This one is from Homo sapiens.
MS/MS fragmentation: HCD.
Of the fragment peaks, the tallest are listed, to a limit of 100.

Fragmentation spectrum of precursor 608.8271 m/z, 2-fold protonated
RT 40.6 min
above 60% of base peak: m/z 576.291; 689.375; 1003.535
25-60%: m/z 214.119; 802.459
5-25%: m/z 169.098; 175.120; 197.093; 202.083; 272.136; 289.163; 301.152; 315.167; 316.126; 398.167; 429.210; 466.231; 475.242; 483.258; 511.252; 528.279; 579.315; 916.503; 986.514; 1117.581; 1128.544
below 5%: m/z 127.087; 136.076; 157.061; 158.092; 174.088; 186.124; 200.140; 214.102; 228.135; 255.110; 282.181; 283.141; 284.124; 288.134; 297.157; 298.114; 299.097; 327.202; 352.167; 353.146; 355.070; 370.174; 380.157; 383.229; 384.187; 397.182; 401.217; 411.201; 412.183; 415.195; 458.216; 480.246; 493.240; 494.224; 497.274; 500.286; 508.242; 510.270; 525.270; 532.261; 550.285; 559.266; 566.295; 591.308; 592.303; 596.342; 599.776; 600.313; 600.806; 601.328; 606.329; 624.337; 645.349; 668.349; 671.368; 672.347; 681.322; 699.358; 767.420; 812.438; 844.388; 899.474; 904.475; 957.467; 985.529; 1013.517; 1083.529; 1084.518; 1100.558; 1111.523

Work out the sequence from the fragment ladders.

Precursor (2+) at m/z 608.8271: neutral mass 1215.640 Da.

y ions, from the C-terminus, starting at water plus a proton (19.018):
y1 175.120: +156.102 = R
y2 289.163: +114.043 = N
y3 475.242: +186.079 = W
y4 576.291: +101.049 = T
y5 689.375: +113.084 = L/I
y6 802.459: +113.084 = L/I
y7 916.503: +114.044 = N
y8 1003.535: +87.032 = S
y9 1117.581: +114.046 = N
Last y ion to MH+: 99.07 = V

The b-ion series, read from the N-terminus, with a start of 1.007 (one proton):
b2 214.119: +213.112 = perhaps G + R, or N + V (order unknown)
b3 301.152: +87.033 = S
b4 415.195: +114.043 = N
b5 528.279: +113.084 = L/I

Match: VNSNLITWNR, calculated mass 1215.636 Da. The masses do not tell L from I, so that choice is not read from the ladders.

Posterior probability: 0.99
Identified fragments: 158.092 y1-NH3, 174.088 int(NS-CO), 175.120 y1, 186.124 a2, 197.093 b2-NH3, 200.140 int(NL-CO), 202.083 int(NS), 214.119 b2, 228.135 int(NL), 272.136 y2-NH3, 283.141 b3-H2O, 284.124 b3-NH3, 288.134 int(TW), 289.163 y2, 297.157 int(SNL-H2O), 298.114 int(NSN-H2O), 301.152 b3, 315.167 int(SNL), 316.126 int(NSN), 397.182 b4-H2O, 398.167 b4-NH3, 401.217 int(ITW), 415.195 b4, 429.210 int(NSNL), 458.216 y3-NH3, 475.242 y3, 500.286 a5, 510.270 b5-H2O, 511.252 b5-NH3, 528.279 b5, 550.285 y9-H2O^2, 559.266 y4-NH3, 576.291 y4, 600.313 precursor-NH3^2, 624.337 b6-NH3, 671.368 y5-H2O, 672.347 y5-NH3, 689.375 y5, 802.459 y6, 899.474 y7-NH3, 916.503 y7, 985.529 y8-H2O, 986.514 y8-NH3, 1003.535 y8, 1100.558 y9-NH3, 1117.581 y9